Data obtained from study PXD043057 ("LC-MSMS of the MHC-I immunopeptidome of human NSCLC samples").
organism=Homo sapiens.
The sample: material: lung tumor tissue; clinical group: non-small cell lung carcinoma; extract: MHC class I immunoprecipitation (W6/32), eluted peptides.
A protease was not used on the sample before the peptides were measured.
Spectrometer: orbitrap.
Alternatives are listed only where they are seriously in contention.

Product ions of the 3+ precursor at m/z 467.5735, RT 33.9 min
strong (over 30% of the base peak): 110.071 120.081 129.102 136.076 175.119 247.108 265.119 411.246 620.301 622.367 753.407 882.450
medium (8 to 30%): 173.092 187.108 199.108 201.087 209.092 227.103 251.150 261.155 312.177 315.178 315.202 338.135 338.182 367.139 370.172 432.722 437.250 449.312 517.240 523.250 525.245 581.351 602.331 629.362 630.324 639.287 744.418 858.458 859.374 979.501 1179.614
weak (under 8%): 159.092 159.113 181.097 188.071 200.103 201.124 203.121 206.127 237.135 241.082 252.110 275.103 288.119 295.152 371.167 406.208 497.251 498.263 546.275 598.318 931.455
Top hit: EYLHNYGIVHR (prob. 99%)
Modified residues: none
Theoretical neutral mass: 1399.6997 Da
Error: -0.7 ppm
Backbone bonds with an ion: 7 of 10
Neutral mass: 1399.699 Da
Ion assignments: 175.119 [y1] | 312.177 [y2] | 411.246 [y3] | 206.127 [y3^2+] | 581.351 [y5] | 744.418 [y6] | 858.458 [y7] | 498.263 [y8^2+] | 295.152 [y2-17] | 275.103 [b2-18] | 525.245 [b4-18] | 639.287 [b5-18] | 859.374 [b7-18] | 265.119 [a2] | 110.071 [H immonium] | 136.076 [Y immonium]
Likely interfering peptide: EYEPEMGKVYR/3 at m/z 467.56, with 338.182 [y2] | 437.250 [y3] | 622.367 [y5] | 753.407 [y6] | 882.450 [y7] | 979.501 [y8]